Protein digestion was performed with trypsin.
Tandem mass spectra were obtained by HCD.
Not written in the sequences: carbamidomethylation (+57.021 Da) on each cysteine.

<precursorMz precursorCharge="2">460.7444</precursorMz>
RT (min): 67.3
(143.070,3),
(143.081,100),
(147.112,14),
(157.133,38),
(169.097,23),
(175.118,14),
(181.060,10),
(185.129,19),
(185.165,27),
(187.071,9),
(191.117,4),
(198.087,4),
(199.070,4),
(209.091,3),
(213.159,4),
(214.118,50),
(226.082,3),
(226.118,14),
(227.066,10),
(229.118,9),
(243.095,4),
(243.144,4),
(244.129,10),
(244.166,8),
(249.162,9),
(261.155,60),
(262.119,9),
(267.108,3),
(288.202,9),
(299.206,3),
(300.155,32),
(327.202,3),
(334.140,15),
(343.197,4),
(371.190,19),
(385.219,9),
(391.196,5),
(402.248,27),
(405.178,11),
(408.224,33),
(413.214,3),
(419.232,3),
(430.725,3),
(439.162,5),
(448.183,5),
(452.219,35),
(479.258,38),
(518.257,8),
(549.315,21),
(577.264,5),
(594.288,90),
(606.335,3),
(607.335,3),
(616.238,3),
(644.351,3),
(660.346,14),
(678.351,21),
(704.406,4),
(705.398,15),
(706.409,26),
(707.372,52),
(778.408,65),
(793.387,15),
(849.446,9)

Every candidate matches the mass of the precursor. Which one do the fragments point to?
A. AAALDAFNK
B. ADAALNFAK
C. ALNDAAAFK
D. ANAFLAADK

A, that is, AAALDAFNK. Looking at matched b and y ions, we get 11 for A, 4 for B, 3 for C and 2 for D.

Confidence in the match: high
Peak identities:
ion	m/z
y1	147.112
y2	261.155
y3	408.224
y4	479.258
y5	594.288
y6	707.372
y7	778.408
y8	849.446
b2	143.081
b3	214.118
b4	327.202
y2-18	243.144
y2-17	244.129
y3-17	391.196
y5-17	577.264
a4	299.206
internal AL-28	157.133
internal AL	185.129
internal DA	187.071
internal LD	229.118
internal FN	262.119
internal ALD	300.155
internal DAF	334.140
internal AALD	371.190
internal DAFN	448.183